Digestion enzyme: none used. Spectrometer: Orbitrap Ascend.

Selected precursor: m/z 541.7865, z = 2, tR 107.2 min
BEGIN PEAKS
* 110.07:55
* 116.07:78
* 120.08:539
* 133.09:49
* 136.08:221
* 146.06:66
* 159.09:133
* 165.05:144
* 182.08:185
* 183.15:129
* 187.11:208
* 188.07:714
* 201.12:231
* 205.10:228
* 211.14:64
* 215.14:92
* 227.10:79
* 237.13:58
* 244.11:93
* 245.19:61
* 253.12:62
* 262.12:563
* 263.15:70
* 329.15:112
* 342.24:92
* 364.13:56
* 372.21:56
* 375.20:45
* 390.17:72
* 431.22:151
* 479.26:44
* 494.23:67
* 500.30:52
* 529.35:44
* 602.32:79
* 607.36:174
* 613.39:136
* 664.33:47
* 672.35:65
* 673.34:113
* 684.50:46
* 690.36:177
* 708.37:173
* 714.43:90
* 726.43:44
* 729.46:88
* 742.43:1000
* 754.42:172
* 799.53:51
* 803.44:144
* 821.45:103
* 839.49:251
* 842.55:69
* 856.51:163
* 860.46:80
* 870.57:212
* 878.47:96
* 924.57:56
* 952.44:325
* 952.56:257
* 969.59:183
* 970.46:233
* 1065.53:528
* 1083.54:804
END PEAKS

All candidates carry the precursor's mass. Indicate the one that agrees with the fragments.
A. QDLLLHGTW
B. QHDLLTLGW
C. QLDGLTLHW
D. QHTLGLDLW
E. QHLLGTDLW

QHDLLTLGW, option B.

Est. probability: 99%
What each peak is: imm(H) (110.07), imm(W) (159.09), y1 (205.10), y2-H2O (244.11), y2 (262.12), b3-NH3 (364.13), y3 (375.20), b4 (494.23), b6-H2O (690.36), b6 (708.37), b7-H2O (803.44), b7 (821.45), b8-H2O (860.46), b8 (878.47)